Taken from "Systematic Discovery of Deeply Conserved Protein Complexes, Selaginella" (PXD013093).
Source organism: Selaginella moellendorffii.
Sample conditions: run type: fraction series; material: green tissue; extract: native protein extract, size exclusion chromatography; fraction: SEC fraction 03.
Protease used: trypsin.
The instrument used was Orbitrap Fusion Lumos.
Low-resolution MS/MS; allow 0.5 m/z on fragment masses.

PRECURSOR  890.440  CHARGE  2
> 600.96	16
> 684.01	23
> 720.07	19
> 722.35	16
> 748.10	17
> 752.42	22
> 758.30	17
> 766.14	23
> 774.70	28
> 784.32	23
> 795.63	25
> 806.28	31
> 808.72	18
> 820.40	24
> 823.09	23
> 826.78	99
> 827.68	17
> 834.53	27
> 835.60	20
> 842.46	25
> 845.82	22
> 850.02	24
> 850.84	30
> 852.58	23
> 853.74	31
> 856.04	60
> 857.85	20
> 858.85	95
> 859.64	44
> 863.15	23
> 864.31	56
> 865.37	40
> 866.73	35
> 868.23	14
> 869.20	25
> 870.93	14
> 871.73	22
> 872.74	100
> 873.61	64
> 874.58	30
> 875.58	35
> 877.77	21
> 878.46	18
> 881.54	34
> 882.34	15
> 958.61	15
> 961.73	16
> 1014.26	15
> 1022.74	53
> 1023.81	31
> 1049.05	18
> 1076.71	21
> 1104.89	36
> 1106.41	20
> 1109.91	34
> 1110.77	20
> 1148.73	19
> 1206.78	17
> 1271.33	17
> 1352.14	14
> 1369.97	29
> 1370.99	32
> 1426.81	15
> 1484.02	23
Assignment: AGPAGGPYSGTSTLAM[Oxidation]VAR
Certainty: very likely, 90%
Elemental formula: C75H122N22O26S
Share of listed intensity explained: 20%
Neutral mass: 1778.865 Da
Order taken from the database: A1-G2, P3-A4, P7-Y8, G10-T13, L14-R19
Fragment ions:
> 600.96	16 "n/a"
> 684.01	23 "n/a"
> 720.07	19 "n/a"
> 722.35	16 "n/a"
> 748.10	17 "n/a"
> 752.42	22 "n/a"
> 758.30	17 "n/a"
> 766.14	23 "n/a"
> 774.70	28 "n/a"
> 784.32	23 "n/a"
> 795.63	25 "n/a"
> 806.28	31 "n/a"
> 808.72	18 "n/a"
> 820.40	24 "n/a"
> 823.09	23 "n/a"
> 826.78	99 "y17^2"
> 827.68	17 "n/a"
> 834.53	27 "n/a"
> 835.60	20 "n/a"
> 842.46	25 "n/a"
> 845.82	22 "n/a"
> 850.02	24 "n/a"
> 850.84	30 "n/a"
> 852.58	23 "n/a"
> 853.74	31 "n/a"
> 856.04	60 "n/a"
> 857.85	20 "n/a"
> 858.85	95 "n/a"
> 859.64	44 "n/a"
> 863.15	23 "n/a"
> 864.31	56 "n/a"
> 865.37	40 "n/a"
> 866.73	35 "n/a"
> 868.23	14 "n/a"
> 869.20	25 "n/a"
> 870.93	14 "n/a"
> 871.73	22 "n/a"
> 872.74	100 "n/a"
> 873.61	64 "n/a"
> 874.58	30 "n/a"
> 875.58	35 "n/a"
> 877.77	21 "n/a"
> 878.46	18 "n/a"
> 881.54	34 "prec-H2O^2"
> 882.34	15 "n/a"
> 958.61	15 "n/a"
> 961.73	16 "n/a"
> 1014.26	15 "n/a"
> 1022.74	53 "y10"
> 1023.81	31 "y10 isotope"
> 1049.05	18 "n/a"
> 1076.71	21 "n/a"
> 1104.89	36 "b13"
> 1106.41	20 "n/a"
> 1109.91	34 "y11"
> 1110.77	20 "y11 isotope"
> 1148.73	19 "n/a"
> 1206.78	17 "n/a"
> 1271.33	17 "n/a"
> 1352.14	14 "n/a"
> 1369.97	29 "y13"
> 1370.99	32 "n/a"
> 1426.81	15 "y14"
> 1484.02	23 "y15"